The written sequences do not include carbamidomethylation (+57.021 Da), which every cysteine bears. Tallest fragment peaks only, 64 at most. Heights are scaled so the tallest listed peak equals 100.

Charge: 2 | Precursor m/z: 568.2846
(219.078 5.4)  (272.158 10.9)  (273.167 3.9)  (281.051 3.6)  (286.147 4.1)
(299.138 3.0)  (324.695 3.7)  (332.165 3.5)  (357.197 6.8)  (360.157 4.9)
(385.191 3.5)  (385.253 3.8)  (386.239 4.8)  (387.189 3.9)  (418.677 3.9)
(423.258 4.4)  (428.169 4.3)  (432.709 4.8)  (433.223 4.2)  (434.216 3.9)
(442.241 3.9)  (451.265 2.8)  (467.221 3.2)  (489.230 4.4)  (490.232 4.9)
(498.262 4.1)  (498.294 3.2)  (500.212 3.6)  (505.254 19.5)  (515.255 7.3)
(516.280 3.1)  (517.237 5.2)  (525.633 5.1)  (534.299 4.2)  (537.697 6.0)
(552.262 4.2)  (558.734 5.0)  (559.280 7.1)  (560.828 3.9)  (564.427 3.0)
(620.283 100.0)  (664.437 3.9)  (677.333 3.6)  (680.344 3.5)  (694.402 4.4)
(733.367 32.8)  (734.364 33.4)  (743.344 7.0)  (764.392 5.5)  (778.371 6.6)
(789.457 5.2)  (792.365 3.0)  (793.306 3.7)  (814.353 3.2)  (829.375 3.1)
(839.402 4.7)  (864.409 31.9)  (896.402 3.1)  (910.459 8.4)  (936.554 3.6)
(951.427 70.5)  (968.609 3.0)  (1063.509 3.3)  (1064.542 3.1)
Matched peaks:
219.078: internal SM
272.158: b3
286.147: y2-NH3
332.165: internal LSM
360.157: internal MID
385.191: b4-H2O
432.709: y7++
434.216: y3
467.221: y8-H2O++
505.254: y4
516.280: b5
559.280: parent-H2O++
620.283: y5
733.367: y6
864.409: y7
951.427: y8
1064.542: y9
Proposed sequence: ALSMIDAMQR (almost certain, 99%)
Modified residues: none
Elemental formula: C46H82N14O15S2
Mass error: +1.8 ppm
Explained intensity: 57%
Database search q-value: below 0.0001
Source protein: mannose-1-phosphate guanylyltransferase (BruAb2_0834, Q577F7)
Protein positions: 199-208
Measured neutral mass: 1134.555 Da
Order not fixed by the main ion series: M8-R10

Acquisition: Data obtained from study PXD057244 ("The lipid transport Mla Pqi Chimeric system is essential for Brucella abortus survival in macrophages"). Species sampled: Brucella abortus. Experimental condition: material: cell lysate; extract: Strep-tag affinity pull-down of MpcA (MagStrep XT beads). enzyme=trypsin. The measurements were made on timsTOF Pro.